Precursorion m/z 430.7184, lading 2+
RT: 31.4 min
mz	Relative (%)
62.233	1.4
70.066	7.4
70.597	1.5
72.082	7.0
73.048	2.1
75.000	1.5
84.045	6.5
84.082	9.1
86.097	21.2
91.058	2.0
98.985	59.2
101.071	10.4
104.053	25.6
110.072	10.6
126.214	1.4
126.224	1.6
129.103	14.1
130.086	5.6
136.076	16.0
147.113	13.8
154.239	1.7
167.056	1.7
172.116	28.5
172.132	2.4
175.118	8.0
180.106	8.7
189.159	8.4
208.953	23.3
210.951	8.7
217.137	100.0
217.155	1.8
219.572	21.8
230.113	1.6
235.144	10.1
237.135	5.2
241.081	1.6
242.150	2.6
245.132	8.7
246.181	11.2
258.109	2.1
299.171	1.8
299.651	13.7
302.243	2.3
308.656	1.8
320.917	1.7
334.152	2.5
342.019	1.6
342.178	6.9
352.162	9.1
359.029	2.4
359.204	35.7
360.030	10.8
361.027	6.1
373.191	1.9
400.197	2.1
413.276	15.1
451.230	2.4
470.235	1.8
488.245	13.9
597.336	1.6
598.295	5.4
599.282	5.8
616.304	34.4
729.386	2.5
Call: MIQEPSR (very strong, 99%)
Modifications: none | Error: +0.1 ppm | Matched intensity: 48% | Bonds covered: 6 of 6 | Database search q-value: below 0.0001 | Organism: Drosophila melanogaster | Measured neutral mass: 859.422 Da | Order not fixed by the main ion series: none
Peak identities: 175.12 (y1), 359.20 (y3), 488.25 (y4), 616.30 (y5), 308.66 (y5^2+), 729.39 (y6), 245.13 (b2), 373.19 (b3), 599.28 (b5), 342.18 (y3-17), 470.24 (y4-18), 598.30 (y5-18), 299.65 (y5-18^2+), 217.14 (a2), 230.11 (internal QE-28), 242.15 (internal IQ), 258.11 (internal QE), 70.07 (P immonium), 84.05 (E-18 immonium), 86.10 (L/I immonium), 101.07 (Q immonium), 104.05 (M immonium)

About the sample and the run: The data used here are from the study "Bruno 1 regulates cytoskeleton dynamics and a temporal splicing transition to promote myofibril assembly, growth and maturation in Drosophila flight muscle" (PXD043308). Biological source: Drosophila melanogaster. Proteins were digested with trypsin. Run on Q Exactive HF, fragmented with HCD.